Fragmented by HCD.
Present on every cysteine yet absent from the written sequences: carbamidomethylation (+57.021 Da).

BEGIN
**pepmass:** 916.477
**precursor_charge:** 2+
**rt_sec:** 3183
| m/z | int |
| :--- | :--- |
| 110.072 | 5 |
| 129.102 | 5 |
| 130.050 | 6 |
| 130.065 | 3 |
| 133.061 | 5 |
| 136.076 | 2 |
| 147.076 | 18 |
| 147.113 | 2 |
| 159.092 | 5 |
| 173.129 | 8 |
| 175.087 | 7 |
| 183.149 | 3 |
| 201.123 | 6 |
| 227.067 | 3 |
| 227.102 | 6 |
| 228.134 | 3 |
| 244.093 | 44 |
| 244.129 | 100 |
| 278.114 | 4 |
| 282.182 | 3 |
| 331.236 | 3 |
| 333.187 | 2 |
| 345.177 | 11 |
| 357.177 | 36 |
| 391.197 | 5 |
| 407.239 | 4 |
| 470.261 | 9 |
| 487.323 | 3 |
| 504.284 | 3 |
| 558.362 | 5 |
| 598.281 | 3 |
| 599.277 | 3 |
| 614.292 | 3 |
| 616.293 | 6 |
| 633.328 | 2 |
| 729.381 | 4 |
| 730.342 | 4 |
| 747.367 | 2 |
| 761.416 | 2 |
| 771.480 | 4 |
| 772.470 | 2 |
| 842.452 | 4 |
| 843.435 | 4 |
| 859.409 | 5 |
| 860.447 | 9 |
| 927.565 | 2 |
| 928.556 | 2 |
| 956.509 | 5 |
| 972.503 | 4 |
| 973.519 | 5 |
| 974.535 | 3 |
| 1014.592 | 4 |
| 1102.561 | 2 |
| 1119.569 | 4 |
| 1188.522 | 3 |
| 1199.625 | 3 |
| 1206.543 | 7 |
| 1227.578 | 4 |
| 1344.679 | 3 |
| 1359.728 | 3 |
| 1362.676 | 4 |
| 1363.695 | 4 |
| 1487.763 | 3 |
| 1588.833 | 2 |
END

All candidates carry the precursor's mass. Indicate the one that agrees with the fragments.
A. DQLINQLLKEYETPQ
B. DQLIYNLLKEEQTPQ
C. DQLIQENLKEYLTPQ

Answer: B (DQLIYNLLKEEQTPQ).

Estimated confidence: 99%
Marked peaks:
mz,ion
130.050,y1-NH3+
136.076,imm(Y)
147.076,y1+
227.067,b2-NH3+
227.102,y2-NH3+
228.134,internal NL
244.093,b2+
244.129,y2+
278.114,internal YN
345.177,y3+
357.177,b3+
391.197,internal IYN
470.261,b4+
504.284,internal LIYN
616.293,b5-NH3+
633.328,b5+
729.381,y12-H2O++
730.342,b6-NH3+
747.367,b6+
842.452,b7-H2O+
843.435,b14++
859.409,y7+
860.447,b7+
956.509,b8-NH3+
972.503,y8+
973.519,b8+
1199.625,y10+
1344.679,y11-H2O+
1359.728,b11+
1362.676,y11+
1487.763,b12+
1588.833,b13+